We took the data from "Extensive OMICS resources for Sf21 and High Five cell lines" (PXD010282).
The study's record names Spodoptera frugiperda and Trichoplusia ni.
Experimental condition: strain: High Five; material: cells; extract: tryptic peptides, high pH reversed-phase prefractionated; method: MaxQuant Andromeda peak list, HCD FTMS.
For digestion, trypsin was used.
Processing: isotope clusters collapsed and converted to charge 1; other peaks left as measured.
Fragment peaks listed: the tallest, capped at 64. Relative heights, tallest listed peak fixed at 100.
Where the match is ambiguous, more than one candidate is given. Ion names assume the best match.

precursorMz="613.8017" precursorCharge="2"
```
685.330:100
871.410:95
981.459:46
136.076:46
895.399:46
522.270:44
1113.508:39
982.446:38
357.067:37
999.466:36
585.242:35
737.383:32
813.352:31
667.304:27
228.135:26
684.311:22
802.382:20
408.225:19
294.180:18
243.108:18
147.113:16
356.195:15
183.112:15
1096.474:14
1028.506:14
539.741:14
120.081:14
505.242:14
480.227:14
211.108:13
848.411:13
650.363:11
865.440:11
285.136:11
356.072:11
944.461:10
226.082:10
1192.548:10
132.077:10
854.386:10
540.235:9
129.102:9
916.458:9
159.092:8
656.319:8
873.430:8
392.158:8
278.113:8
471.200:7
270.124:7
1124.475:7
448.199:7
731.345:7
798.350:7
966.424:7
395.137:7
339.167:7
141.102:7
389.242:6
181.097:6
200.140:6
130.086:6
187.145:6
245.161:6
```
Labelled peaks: 120.081 is immonium F, 129.102 is y1-H2O, 130.086 is y1-NH3, 136.076 is immonium Y, 147.113 is y1, 159.092 is immonium W, 200.140 is a2, 211.108 is b2-NH3, 228.135 is b2, 243.108 is int(NQ), 278.113 is int(YN), 294.180 is y2, 339.167 is b3-NH3, 356.195 is b3, 392.158 is int(YNN), 408.225 is y3, 505.242 is y4-NH3, 522.270 is y4, 685.330 is y5, 854.386 is y6-NH3, 871.410 is y6, 982.446 is y7-NH3, 999.466 is y7, 1096.474 is y8-NH3, 1113.508 is y8
First choice: INQWYNNFK [very high, 99%]
Modifications: none
Formula: C58H79N15O15
Calculated mass: 1225.5880 Da
Intensity explained: 52%
Measured neutral mass: 1225.589 Da
Order not shown by the fragments: none